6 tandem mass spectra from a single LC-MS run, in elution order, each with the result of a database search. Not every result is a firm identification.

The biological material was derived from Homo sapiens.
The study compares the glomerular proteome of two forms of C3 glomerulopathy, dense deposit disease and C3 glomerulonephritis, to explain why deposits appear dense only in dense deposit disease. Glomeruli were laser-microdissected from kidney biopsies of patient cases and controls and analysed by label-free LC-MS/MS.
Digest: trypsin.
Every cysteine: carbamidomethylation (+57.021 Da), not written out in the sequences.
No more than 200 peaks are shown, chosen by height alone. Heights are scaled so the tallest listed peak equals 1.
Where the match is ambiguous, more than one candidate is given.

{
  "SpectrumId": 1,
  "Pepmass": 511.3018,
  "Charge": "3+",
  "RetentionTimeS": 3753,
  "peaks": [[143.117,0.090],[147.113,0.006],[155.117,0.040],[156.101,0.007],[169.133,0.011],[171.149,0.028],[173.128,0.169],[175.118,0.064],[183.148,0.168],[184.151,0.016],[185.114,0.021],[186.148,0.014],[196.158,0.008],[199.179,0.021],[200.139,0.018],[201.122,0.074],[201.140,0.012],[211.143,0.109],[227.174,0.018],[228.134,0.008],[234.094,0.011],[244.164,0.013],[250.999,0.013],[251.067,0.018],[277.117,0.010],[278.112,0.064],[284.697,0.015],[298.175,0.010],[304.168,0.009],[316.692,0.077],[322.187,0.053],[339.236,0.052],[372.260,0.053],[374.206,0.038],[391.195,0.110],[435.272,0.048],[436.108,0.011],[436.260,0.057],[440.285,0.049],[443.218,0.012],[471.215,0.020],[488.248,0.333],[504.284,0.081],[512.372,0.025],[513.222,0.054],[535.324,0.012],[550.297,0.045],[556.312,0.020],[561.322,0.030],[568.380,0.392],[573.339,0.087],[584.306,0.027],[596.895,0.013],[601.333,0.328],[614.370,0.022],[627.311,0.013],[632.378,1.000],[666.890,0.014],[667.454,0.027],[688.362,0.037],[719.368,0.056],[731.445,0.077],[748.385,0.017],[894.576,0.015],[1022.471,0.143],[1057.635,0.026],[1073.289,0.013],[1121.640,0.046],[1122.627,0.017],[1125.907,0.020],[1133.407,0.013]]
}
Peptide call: LSPIYNLVPVK[+14.0157]M[+15.9949]K
Est. probability: 0.70
Runners-up: LSPIYNLVPVKM[+15.9949]K[+14.0157] (0.20)
The site of the modification is ambiguous.
Observed mass: 1530.884 Da
Fragment ions under the best match: [(147.113, "y1"), (436.260, "y3"), (535.324, "y4"), (632.378, "y5"), (316.692, "y5^2"), (731.445, "y6"), (1121.640, "y9"), (561.322, "y9^2"), (201.122, "b2"), (298.175, "b3"), (688.362, "b6"), (277.117, "y2-NH3"), (372.260, "y3-CH4SO"), (568.380, "y5-CH4SO"), (894.576, "y8-CH4SO"), (1057.635, "y9-CH4SO"), (556.312, "b5-H2O"), (173.128, "a2"), (339.236, "PVK[+14.0157] internal"), (374.206, "PIY internal"), (391.195, "IYN internal"), (488.248, "PIYN internal"), (601.333, "PIYNL internal")]

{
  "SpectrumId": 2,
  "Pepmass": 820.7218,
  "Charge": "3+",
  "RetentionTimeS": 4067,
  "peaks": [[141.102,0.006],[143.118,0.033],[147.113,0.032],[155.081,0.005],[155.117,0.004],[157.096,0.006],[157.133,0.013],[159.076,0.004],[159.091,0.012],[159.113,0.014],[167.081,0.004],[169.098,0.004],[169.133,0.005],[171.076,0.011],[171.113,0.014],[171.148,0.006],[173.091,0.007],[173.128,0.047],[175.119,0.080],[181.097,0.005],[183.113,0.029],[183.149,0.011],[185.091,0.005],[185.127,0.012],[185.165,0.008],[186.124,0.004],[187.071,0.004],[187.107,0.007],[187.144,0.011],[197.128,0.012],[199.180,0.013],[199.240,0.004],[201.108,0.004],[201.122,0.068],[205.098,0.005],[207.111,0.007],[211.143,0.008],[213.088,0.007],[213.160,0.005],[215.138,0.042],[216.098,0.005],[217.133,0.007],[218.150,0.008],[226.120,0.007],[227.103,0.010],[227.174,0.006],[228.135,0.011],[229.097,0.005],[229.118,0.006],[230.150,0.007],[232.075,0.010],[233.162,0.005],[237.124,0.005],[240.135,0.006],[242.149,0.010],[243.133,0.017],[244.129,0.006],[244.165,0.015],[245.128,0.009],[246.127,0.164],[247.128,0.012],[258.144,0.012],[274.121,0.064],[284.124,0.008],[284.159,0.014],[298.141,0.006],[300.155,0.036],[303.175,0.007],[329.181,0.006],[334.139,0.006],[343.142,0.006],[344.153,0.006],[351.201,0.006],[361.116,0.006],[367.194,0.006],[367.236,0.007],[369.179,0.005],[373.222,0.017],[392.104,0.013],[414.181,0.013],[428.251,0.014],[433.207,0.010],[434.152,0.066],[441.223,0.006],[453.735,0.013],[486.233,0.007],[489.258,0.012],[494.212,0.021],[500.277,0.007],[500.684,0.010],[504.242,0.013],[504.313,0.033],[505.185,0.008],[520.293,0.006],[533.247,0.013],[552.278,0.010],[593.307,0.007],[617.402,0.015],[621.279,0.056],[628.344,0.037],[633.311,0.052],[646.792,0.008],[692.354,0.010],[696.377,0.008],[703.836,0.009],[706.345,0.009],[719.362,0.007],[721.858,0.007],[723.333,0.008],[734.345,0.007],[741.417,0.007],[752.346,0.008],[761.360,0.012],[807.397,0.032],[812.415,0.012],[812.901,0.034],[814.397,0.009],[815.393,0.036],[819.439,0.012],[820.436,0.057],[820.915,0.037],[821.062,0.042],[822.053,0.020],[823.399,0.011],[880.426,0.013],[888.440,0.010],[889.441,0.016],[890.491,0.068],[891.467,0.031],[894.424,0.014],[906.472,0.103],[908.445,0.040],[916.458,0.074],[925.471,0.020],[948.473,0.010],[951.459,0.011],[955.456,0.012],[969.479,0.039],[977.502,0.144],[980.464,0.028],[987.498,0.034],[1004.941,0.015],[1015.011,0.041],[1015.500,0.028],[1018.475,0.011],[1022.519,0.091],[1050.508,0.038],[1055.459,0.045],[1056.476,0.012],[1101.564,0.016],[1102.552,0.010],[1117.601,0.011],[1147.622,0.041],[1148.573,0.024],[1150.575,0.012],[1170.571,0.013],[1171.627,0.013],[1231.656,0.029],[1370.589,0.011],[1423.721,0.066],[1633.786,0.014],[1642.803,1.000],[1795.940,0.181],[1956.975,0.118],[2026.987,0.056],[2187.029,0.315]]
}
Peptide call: CLCACPFKFEGIACEISK[+14.0157]QK
Est. probability: 0.85
Runners-up: none found
Formula: C106H170N28O31S4
Bond coverage: 13 of 19
Observed mass: 2459.144 Da
Fragment ions: [(147.113, "y1"), (504.313, "y4"), (617.402, "y5"), (906.472, "y7"), (453.735, "y7^2"), (977.502, "y8"), (489.258, "y8^2"), (1147.622, "y10"), (1423.721, "y12"), (1795.940, "y15"), (2026.987, "y17"), (2187.029, "y18"), (1150.575, "y19^2"), (274.121, "b2"), (434.152, "b3"), (505.185, "b4"), (1370.589, "b11"), (258.144, "y2-NH3"), (889.441, "y7-NH3"), (969.479, "y16-H2O^2"), (246.127, "a2"), (242.149, "GIA internal"), (300.155, "EGI internal"), (334.139, "FEG internal"), (361.116, "ACE internal"), (373.222, "PFK internal"), (392.104, "CAC internal"), (520.293, "PFKF internal"), (552.278, "FKFE internal"), (247.128, "a2 M+1")]

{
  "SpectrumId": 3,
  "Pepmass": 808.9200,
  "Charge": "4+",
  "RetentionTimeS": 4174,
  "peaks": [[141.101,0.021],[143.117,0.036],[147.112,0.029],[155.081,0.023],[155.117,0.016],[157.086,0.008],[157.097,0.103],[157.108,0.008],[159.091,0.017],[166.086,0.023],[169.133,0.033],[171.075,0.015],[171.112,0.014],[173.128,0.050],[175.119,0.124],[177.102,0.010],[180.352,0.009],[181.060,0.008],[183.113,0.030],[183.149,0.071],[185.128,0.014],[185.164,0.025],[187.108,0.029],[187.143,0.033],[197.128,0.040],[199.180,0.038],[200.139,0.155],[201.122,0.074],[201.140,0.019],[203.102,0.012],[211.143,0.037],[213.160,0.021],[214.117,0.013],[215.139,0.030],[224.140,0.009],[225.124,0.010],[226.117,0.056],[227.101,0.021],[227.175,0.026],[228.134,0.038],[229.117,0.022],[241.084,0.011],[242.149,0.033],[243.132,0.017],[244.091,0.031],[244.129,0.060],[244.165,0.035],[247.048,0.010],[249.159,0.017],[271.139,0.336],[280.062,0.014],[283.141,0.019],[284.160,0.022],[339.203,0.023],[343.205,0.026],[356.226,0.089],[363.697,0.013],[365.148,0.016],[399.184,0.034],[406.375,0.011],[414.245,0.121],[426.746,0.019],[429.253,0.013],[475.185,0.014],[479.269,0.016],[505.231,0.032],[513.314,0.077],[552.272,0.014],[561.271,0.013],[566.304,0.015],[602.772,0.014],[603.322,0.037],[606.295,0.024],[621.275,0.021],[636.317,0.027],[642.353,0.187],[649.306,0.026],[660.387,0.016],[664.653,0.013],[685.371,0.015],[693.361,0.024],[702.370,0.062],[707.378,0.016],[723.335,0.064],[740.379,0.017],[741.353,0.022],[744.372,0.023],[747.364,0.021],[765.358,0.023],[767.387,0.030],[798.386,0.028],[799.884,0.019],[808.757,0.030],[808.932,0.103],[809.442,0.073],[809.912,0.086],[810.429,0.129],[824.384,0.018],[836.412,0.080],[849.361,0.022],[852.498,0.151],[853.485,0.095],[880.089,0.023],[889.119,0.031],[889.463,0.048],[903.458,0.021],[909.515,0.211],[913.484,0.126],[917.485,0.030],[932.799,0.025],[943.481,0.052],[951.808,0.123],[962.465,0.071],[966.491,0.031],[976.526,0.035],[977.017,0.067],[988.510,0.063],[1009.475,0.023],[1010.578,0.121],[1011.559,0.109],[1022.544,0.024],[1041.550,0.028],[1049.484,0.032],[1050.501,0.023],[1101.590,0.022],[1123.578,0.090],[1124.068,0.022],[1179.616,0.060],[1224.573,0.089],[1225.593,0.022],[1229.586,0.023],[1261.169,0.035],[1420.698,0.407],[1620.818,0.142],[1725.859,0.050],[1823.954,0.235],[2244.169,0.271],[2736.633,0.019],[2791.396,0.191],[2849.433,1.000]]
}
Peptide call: GVNIGGAGSYIYEKPLAEGPQVTGPIEVPAAR, carrying a sodium ion in place of a proton (+21.982 Da) at an undetermined site
Est. probability: 0.40
Runners-up: none found
Observed mass: 3231.651 Da
Fragment ions: [(175.119, "y1"), (414.245, "y4"), (513.314, "y5"), (642.353, "y6"), (852.498, "y8"), (426.746, "y8^2"), (909.515, "y9"), (1823.954, "y18"), (976.526, "y19^2"), (2244.169, "y21"), (2849.433, "y28"), (157.097, "b2"), (271.139, "b3"), (157.108, "y1-H2O"), (552.272, "b7-NH3"), (143.117, "IG-CO internal"), (155.081, "GP internal"), (169.133, "VP-CO internal"), (171.112, "IG internal"), (173.128, "VT-CO internal"), (183.113, "VT-H2O internal"), (183.149, "PL-CO internal"), (185.128, "LA internal"), (197.128, "VP internal"), (200.139, "NI-CO internal"), (201.122, "VT internal"), (211.143, "PL internal"), (214.117, "VN internal"), (215.139, "IE-CO internal"), (225.124, "IE-H2O internal"), (226.117, "PQ internal"), (228.134, "NI internal"), (229.117, "EV internal"), (243.132, "IE internal"), (283.141, "GPQ internal"), (339.203, "VPAA internal"), (201.140, "NI-CO internal M+1")]

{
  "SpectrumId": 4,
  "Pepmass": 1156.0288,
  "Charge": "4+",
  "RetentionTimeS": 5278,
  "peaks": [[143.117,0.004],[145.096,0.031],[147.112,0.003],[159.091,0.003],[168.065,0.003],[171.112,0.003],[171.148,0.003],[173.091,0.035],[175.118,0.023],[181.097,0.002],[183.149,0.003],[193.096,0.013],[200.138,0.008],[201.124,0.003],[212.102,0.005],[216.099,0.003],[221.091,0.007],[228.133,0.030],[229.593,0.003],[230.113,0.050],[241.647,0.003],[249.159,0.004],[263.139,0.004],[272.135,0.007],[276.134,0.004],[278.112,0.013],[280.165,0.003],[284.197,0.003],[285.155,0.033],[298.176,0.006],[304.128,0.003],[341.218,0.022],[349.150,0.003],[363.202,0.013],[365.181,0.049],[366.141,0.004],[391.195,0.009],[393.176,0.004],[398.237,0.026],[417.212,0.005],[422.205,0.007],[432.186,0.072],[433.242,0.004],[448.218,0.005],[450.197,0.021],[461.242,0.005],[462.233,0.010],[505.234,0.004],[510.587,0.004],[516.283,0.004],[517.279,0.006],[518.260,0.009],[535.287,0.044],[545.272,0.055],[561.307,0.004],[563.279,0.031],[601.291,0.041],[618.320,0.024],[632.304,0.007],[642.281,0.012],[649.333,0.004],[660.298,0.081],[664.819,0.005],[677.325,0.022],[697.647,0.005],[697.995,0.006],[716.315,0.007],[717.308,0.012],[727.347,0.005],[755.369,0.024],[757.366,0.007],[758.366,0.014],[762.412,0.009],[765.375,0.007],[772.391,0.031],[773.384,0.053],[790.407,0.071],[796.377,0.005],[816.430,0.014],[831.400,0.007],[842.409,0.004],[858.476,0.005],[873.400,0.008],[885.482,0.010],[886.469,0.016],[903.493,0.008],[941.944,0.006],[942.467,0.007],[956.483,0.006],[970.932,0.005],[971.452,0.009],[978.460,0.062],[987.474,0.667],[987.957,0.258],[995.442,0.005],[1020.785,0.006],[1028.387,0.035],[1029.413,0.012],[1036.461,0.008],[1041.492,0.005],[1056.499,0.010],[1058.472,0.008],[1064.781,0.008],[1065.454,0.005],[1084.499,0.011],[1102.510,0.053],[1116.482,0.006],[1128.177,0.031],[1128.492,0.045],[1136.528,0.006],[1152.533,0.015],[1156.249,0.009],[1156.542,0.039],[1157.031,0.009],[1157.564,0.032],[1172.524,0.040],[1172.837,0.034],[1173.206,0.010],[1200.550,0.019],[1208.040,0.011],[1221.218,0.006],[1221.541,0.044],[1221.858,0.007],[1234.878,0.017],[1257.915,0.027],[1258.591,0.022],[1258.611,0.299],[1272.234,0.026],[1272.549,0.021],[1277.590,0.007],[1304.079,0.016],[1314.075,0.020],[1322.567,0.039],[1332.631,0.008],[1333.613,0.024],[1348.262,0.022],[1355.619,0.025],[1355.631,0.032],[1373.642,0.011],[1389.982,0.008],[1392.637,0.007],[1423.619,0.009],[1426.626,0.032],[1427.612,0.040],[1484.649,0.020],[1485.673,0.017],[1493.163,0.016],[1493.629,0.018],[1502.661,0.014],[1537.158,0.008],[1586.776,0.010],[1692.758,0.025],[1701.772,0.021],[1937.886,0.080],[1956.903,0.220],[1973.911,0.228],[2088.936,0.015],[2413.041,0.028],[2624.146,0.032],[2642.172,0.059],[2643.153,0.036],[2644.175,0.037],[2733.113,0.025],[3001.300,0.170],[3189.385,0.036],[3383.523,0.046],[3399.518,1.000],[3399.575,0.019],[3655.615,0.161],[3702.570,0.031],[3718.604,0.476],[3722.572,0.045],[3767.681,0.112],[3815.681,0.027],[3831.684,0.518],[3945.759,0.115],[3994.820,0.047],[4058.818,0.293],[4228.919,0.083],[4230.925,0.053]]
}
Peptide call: TAGYGINILGM[+15.9949]DPLSTPFDNEFYNGLCN[+0.9840]RDRDGNTLTYYR
Est. probability: 0.40
Runners-up: TAGYGINILGM[+15.9949]DPLSTPFDNEFYN[+0.9840]GLCNRDRDGNTLTYYR (0.30); TAGYGINILGMDP[+15.9949]LSTPFDNEFYN[+0.9840]GLCNRDRDGNTLTYYR (0.10)
The site of the modification is ambiguous.
Observed mass: 4620.086 Da
Fragment ions under the best match: [(175.118, "y1"), (816.430, "y6"), (1102.510, "y9"), (1258.611, "y10"), (1373.642, "y11"), (765.375, "y12^2"), (510.587, "y12^3"), (987.957, "y16^2"), (2088.936, "y17"), (2642.172, "y21"), (3001.300, "y24"), (3189.385, "y26"), (3399.518, "y28"), (3718.604, "y31"), (3831.684, "y32"), (4058.818, "y34"), (4228.919, "y36"), (173.091, "b2"), (230.113, "b3"), (393.176, "b4"), (450.197, "b5"), (563.279, "b6"), (677.325, "b7"), (790.407, "b8"), (903.493, "b9"), (1084.499, "y9-H2O"), (1355.631, "y11-H2O"), (1956.903, "y16-H2O"), (1036.461, "y17-NH3^2"), (2624.146, "y21-H2O"), (3767.681, "y32-CH4SO"), (3994.820, "y34-CH4SO"), (212.102, "b3-H2O"), (432.186, "b5-H2O"), (545.272, "b6-H2O"), (660.298, "b7-NH3"), (772.391, "b8-H2O"), (773.384, "b8-NH3"), (885.482, "b9-H2O"), (886.469, "b9-NH3"), (145.096, "a2"), (365.181, "a4"), (422.205, "a5"), (535.287, "a6"), (649.333, "a7"), (762.412, "a8"), (143.117, "GI-CO internal"), (171.112, "GI internal"), (193.096, "GY-CO internal"), (200.138, "IN-CO internal"), (201.124, "LS internal"), (216.099, "NT internal"), (221.091, "GY internal"), (228.133, "IN internal"), (272.135, "N[+0.9840]R internal"), (278.112, "YN internal"), (280.165, "PLS-H2O internal"), (284.197, "ILG internal"), (285.155, "GIN internal"), (298.176, "PLS internal"), (341.218, "INI internal"), (349.150, "AGYG internal"), (391.195, "GYGI internal"), (398.237, "GINI internal"), (448.218, "YGIN internal")]

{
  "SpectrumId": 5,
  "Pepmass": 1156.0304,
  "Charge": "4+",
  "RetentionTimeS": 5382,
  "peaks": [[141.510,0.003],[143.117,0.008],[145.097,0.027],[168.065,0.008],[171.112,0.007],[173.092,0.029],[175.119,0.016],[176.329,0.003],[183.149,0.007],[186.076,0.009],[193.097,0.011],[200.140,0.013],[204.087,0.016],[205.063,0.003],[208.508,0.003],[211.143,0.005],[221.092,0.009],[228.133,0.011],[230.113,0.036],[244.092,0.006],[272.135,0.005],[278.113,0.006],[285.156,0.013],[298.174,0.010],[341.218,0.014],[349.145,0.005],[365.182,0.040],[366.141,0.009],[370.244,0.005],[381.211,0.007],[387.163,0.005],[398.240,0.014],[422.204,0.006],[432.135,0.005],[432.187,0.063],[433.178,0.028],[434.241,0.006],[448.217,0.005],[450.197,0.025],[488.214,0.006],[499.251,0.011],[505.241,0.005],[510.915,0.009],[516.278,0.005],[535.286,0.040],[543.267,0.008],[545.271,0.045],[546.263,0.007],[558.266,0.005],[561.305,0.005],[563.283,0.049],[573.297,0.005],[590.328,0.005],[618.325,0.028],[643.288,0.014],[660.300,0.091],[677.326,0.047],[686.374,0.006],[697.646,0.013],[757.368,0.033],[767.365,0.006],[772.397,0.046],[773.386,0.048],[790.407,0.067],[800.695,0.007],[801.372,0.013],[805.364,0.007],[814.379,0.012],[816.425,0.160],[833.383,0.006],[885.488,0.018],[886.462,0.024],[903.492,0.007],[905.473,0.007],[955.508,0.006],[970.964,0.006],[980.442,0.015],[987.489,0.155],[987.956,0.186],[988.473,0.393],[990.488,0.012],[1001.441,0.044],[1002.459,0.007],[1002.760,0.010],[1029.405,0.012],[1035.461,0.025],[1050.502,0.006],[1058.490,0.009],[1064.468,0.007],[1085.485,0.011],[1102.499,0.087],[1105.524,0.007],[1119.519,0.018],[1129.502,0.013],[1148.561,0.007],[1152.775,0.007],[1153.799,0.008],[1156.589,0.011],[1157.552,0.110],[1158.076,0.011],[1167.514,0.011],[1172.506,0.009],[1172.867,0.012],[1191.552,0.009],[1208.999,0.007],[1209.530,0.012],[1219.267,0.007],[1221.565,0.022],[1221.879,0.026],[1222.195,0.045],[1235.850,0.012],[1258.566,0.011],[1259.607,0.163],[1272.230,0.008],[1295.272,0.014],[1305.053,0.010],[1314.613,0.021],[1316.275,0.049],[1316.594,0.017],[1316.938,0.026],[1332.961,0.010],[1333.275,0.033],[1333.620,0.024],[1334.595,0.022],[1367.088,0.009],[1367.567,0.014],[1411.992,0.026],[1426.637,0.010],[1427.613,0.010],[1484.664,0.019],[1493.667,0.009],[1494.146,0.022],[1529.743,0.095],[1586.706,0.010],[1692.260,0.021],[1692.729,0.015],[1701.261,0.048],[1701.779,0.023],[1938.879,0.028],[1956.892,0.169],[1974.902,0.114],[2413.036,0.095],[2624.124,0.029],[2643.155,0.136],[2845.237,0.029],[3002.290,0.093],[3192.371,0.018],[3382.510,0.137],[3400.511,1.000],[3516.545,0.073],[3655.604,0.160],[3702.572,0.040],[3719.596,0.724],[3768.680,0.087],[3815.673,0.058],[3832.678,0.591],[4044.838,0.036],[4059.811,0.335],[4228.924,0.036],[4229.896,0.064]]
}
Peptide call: TAGYGINILGM[+15.9949]DPLSTPFDNEFYNGLCN[+0.9840]RDRDGNTLTYYR
Est. probability: 0.30
Runners-up: none found
Observed mass: 4620.092 Da
Fragment ions: [(175.119, "y1"), (816.425, "y6"), (987.489, "y8"), (1529.743, "y12"), (1974.902, "y16"), (987.956, "y16^2"), (4228.924, "y36"), (173.092, "b2"), (230.113, "b3"), (450.197, "b5"), (563.283, "b6"), (677.326, "b7"), (790.407, "b8"), (903.492, "b9"), (1085.485, "y9-NH3"), (814.379, "y13-NH3^2"), (1956.892, "y16-H2O"), (3382.510, "y28-NH3"), (432.187, "b5-H2O"), (545.271, "b6-H2O"), (660.300, "b7-NH3"), (772.397, "b8-H2O"), (773.386, "b8-NH3"), (885.488, "b9-H2O"), (886.462, "b9-NH3"), (145.097, "a2"), (422.204, "a5"), (535.286, "a6"), (278.113, "GYG internal"), (285.156, "GIN internal"), (298.174, "PLS internal"), (341.218, "INI internal"), (387.163, "N[+0.9840]RD internal"), (398.240, "GINI internal"), (433.178, "LGM[+15.9949]D internal"), (448.217, "YGIN internal"), (4229.896, "y36 M+1")]

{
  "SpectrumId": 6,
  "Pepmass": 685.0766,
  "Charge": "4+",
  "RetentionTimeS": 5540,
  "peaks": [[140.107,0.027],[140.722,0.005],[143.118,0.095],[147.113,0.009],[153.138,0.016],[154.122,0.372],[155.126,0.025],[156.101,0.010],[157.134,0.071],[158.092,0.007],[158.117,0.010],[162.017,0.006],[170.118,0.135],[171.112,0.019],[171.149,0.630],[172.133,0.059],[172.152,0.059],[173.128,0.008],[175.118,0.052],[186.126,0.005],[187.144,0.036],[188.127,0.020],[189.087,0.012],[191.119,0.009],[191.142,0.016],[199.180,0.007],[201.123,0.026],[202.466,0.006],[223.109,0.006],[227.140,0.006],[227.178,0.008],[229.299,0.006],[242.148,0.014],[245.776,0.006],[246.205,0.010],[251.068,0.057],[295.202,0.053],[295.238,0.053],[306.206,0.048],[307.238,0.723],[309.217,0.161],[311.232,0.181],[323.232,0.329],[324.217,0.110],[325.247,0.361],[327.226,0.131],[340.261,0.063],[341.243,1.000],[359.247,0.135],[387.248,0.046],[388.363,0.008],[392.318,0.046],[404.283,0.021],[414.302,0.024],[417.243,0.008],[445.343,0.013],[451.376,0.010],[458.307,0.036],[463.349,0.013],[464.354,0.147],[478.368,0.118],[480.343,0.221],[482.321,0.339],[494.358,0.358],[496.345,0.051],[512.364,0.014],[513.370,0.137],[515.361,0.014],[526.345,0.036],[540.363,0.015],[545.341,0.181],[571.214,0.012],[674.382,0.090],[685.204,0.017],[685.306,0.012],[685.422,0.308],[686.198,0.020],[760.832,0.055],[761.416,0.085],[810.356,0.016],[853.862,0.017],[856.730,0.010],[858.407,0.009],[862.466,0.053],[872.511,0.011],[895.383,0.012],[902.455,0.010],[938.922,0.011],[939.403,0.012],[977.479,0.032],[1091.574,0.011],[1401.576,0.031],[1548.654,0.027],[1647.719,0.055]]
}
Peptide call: AVAFQDCPVDLFFVLDTSESVALR plus a calcium ion in place of two protons (+37.947 Da), site not determined
Est. probability: 0.40
Runners-up: none found
Observed mass: 2736.277 Da
Fragment ions: [(175.118, "y1"), (359.247, "y3"), (458.307, "y4"), (545.341, "y5"), (674.382, "y6"), (761.416, "y7"), (862.466, "y8"), (977.479, "y9"), (171.112, "b2"), (242.148, "b3"), (1401.576, "b12"), (1548.654, "b13"), (1647.719, "b14"), (158.092, "y1-NH3"), (143.118, "a2")]